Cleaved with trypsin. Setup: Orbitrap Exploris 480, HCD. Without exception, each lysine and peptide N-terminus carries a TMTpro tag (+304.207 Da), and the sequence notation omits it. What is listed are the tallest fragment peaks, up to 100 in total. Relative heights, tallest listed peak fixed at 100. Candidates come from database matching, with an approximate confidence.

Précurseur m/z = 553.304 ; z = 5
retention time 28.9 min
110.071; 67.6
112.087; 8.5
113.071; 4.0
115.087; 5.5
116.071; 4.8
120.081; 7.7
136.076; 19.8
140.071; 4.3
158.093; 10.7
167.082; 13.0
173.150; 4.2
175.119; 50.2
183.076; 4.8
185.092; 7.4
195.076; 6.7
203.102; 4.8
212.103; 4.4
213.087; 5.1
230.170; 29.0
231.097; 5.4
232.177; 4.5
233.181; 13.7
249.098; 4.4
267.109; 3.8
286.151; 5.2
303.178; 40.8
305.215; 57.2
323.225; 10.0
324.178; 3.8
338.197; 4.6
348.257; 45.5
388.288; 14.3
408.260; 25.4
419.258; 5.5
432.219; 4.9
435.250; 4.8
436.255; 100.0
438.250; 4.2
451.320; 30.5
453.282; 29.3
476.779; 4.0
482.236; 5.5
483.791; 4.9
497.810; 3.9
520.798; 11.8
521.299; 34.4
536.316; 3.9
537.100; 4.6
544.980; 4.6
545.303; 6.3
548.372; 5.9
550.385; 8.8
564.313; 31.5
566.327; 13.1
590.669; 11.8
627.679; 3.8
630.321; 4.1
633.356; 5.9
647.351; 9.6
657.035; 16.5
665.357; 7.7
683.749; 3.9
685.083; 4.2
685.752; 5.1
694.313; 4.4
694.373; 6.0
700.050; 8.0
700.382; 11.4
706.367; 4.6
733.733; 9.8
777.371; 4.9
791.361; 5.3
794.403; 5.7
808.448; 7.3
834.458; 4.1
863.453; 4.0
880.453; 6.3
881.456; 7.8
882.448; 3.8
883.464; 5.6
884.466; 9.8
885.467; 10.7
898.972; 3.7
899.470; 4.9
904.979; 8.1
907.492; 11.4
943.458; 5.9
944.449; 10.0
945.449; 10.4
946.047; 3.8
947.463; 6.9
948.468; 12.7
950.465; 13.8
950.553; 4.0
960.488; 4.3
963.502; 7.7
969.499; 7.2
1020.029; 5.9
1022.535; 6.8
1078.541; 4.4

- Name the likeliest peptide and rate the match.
  #1 MQTEAQHERELQKLEQR | secure, 99%

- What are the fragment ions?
  175.119 -> y1, 303.178 -> y2, 432.219 -> y3, 545.303 -> y4, 544.980 -> y10 3+, 590.669 -> y11 3+, 633.356 -> y12 3+, 657.035 -> y13 3+, 700.050 -> y14 3+, 733.733 -> y15 3+, 436.255 -> b1, 564.313 -> b2, 665.357 -> b3, 794.403 -> b4, 158.093 -> y1-NH3, 286.151 -> y2-NH3, 647.351 -> b3-H2O, 777.371 -> b4-NH3, 408.260 -> a1, 536.316 -> a2, 110.071 -> H immonium, 112.087 -> R-NH3 immonium, 305.215 -> whole tag, 700.382 -> y14 3+ 13C

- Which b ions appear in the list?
  b1, b2, b3 and b4.

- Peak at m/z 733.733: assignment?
  The peak at m/z 733.733 is the ion y15 3+, which here means the last 15 residues (TEAQHERELQKLEQR), charge 3+.

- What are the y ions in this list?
  y1, y2, y3, y4, y10, y11, y12, y13, y14 and y15.

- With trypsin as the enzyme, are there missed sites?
  Number missed: 2, directly after R9 and K13.